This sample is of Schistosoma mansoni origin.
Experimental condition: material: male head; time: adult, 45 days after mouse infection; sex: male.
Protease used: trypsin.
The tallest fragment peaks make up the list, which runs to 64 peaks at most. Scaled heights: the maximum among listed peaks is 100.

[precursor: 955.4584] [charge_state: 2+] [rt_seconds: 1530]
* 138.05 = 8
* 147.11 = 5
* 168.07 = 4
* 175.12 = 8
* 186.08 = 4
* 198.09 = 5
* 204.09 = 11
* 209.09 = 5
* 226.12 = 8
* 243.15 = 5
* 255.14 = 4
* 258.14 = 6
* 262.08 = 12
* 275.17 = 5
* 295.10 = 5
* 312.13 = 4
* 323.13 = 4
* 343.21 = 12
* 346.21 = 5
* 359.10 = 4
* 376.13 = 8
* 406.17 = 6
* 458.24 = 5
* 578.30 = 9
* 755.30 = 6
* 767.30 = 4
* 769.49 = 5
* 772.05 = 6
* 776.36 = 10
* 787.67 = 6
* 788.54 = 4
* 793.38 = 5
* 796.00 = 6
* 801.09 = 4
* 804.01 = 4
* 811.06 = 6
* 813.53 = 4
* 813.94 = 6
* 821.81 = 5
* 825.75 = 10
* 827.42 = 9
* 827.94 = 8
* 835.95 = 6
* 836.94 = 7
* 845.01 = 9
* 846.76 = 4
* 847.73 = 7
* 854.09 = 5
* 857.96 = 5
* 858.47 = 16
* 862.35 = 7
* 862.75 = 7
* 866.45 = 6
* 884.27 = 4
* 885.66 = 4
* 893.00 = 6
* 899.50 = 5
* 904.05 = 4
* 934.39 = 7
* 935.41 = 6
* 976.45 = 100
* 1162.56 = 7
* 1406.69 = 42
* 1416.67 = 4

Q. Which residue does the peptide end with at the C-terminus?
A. Lysine [K].

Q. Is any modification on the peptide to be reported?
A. Affirmative: oxidation on M1.

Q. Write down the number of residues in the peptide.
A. It contains 17 residues.

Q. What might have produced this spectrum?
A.
- M(ox)NNKPSTTLNSQTMAQK - high

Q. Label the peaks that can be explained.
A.
y13+ 1406.69
b2+ 262.08
y7-NH3+ 776.36
y5+ 578.30
b3+ 376.13
y2-NH3+ 258.14
y3+ 346.21
b2-CH4SO+ 198.09
y7+ 793.38
y2+ 275.17
y1+ 147.11
b3-CH4SO+ 312.13
b3-NH3+ 359.10

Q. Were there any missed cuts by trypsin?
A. The peptide contains none.

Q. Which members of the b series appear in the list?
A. b2 and b3.